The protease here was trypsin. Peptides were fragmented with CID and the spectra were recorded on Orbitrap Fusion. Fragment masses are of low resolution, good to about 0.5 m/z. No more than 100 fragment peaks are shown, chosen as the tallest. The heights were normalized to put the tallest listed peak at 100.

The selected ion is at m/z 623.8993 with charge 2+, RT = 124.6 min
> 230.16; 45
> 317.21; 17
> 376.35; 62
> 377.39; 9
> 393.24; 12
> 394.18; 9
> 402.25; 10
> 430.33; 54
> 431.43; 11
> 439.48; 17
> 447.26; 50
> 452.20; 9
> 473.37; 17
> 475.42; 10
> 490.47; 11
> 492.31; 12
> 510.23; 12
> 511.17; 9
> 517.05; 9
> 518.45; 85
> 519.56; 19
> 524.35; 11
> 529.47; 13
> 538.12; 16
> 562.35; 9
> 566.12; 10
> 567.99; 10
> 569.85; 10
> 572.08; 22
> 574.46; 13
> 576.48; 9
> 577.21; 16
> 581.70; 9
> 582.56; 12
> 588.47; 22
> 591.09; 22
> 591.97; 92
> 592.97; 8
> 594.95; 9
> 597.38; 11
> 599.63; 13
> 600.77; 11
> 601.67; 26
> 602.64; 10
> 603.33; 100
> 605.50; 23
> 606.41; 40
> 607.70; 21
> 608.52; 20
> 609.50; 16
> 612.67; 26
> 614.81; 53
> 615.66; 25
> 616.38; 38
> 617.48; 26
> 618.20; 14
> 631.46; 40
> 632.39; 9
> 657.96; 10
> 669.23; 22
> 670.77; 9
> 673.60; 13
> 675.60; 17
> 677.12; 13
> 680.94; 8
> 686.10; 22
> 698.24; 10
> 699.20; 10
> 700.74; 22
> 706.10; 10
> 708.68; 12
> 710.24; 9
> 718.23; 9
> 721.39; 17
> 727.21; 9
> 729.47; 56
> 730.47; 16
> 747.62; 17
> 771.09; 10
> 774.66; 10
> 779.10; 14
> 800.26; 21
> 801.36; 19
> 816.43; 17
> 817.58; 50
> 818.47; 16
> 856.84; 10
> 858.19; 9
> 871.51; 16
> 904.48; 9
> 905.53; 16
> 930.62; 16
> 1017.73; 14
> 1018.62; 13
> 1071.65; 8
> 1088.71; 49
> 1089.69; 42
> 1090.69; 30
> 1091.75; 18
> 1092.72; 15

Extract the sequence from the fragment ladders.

The precursor has m/z 623.8993 and charge 2+, which gives a neutral mass of 1245.784 Da.

y ladder, starting at 19.018 for water plus a proton, read from the C-terminus:
y1 376.35: +357.33 = K(+229.16)
y2 447.26: +70.91 = A
y3 518.45: +71.19 = A
y4 631.46: +113.01 = L/I
y5 817.58: +186.12 = W
y6 930.62: +113.04 = L/I
How far from the last y ion to MH+? 316.17 = S with the terminal +229.16

Series: b; read from: N-terminus; start: a proton (1.007):
b1 317.21: +316.20 = S with the terminal +229.16
b2 430.33: +113.12 = L/I
b3 616.38: +186.05 = W
b4 729.47: +113.09 = L/I
b6 871.51: +142.04 = maybe A + A
Beyond the last b ion, up to the whole peptide (MH+, less water): 357.27 = K(+229.16)

Matched to [TMT6plex]-SLWIAAK[TMT6plex], 1245.785 Da calc. Note that the steps do not separate L from I.

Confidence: 99%
Fragment ions: y1 (376.35); y2 (447.26); y3 (518.45); y4 (631.46); y5 (817.58); y6 (930.62); b1 (317.21); b2 (430.33); b3 (616.38); b4 (729.47); b6 (871.51); a2 (402.25); a3 (588.47); precursor-H2O^2 (614.81); y1 13C (377.39); b2 13C (431.43); y3 13C (519.56); y4 13C (632.39); b4 13C (730.47); y5 13C (818.47)